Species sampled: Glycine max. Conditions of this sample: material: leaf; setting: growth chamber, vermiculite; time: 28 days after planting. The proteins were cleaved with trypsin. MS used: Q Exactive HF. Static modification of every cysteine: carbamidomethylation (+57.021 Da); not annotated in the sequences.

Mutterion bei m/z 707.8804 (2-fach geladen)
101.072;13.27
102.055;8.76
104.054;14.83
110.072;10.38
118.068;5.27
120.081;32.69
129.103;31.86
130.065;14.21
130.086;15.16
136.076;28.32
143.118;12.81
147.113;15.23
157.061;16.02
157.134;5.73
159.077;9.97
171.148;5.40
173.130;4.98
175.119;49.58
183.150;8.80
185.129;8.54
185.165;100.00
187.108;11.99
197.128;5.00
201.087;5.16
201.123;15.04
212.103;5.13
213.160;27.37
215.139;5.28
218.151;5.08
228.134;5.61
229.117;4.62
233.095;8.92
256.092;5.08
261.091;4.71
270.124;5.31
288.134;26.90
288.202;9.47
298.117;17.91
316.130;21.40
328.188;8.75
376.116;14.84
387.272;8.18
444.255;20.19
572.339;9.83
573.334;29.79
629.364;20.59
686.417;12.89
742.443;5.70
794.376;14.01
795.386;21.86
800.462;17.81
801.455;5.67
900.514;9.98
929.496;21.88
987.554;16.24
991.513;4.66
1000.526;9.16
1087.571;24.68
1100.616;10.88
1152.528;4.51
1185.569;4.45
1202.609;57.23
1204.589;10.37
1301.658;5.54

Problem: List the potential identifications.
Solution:
1. IVDSAENLGEVLR (99%)

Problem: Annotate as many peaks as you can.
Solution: 102.055 immonium E, 175.119 y1, 185.165 a2, 213.160 b2, 288.202 y2, 328.188 b3, 387.272 y3, 573.334 y5, 686.417 y6, 800.462 y7, 929.496 y8, 1000.526 y9, 1087.571 y10, 1185.569 y11-NH3, 1202.609 y11, 1301.658 y12
Looks chimeric with: EWISSALGPSAVAK, 2+, precursor 708.38. Ions: 147.113 y1, 218.151 y2, 316.130 b2, 572.339 y6, 629.364 y7, 742.443 y8, 900.514 y10